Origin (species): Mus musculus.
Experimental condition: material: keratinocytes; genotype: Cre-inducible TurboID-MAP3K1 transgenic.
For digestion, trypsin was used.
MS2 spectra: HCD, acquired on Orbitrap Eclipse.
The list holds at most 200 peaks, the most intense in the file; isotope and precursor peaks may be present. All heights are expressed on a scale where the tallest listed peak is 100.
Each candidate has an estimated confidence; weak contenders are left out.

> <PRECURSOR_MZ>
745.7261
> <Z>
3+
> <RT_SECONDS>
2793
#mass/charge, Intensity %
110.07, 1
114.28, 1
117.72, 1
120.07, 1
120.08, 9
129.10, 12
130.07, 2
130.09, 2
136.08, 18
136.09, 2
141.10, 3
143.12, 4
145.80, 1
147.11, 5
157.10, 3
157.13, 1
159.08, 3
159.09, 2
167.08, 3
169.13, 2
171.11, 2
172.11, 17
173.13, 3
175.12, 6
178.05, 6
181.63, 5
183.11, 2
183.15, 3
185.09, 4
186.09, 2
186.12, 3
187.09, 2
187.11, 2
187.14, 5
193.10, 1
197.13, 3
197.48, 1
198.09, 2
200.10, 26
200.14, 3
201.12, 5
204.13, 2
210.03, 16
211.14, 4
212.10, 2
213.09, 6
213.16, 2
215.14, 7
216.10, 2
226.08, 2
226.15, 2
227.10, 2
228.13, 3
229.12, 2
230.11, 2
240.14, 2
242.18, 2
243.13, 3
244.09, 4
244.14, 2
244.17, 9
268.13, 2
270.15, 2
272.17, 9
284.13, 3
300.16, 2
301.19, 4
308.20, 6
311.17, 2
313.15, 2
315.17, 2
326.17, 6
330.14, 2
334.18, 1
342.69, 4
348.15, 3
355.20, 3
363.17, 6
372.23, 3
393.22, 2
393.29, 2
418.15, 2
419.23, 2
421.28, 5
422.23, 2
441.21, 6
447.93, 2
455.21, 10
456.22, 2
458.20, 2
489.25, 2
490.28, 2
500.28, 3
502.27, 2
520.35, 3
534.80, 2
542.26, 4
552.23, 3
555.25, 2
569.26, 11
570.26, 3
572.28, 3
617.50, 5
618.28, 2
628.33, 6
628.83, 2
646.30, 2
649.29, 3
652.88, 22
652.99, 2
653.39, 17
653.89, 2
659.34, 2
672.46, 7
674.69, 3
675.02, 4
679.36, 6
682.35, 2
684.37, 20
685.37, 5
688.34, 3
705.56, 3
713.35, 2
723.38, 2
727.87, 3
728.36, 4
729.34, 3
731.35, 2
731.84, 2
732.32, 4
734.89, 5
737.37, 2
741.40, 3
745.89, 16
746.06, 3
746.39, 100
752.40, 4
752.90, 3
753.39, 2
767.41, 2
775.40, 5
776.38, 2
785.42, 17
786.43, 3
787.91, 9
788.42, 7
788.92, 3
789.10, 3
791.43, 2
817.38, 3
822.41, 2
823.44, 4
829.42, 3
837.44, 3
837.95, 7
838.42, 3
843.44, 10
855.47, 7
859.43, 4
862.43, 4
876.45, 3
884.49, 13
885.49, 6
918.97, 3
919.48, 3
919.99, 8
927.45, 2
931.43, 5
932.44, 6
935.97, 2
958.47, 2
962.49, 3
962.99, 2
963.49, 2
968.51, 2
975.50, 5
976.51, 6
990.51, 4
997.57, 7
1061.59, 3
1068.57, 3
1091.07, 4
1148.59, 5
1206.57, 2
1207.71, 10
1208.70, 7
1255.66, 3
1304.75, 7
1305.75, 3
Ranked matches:
1) [Carbamidomethyl]-AAYPDLENPPLIVTPSQQPK (70%)
Neutral mass: 2234.156 Da
Interpreted peaks: 129.10 y1-H2O | 130.09 y1-NH3 | 136.08 immonium Y | 147.11 y1 | 172.11 a2 | 200.10 b2 | 226.15 y2-H2O | 244.17 y2 | 308.20 internal PPL | 313.15 internal PSQ | 326.17 internal PDL | 334.18 y6-NH3^2 | 342.69 y6^2 | 355.20 y3-NH3 | 363.17 b3 | 372.23 y3 | 393.22 y7^2 | 421.28 internal PPLI | 441.21 internal PSQQ | 455.21 internal PDLE | 490.28 y9-H2O^2 | 500.28 y4 | 569.26 internal PDLEN | 570.26 internal PDLEN isotope | 652.88 y12^2 | 653.39 y12^2 isotope | 653.89 y12^2 2nd isotope | 684.37 y6 | 685.37 y6 isotope | 688.34 b6 | 767.41 y7-H2O | 785.42 y7 | 817.38 b7 | 884.49 y8 | 885.49 y8 isotope | 931.43 b8 | 997.57 y9 | 1207.71 y11 | 1304.75 y12 | 1305.75 y12 isotope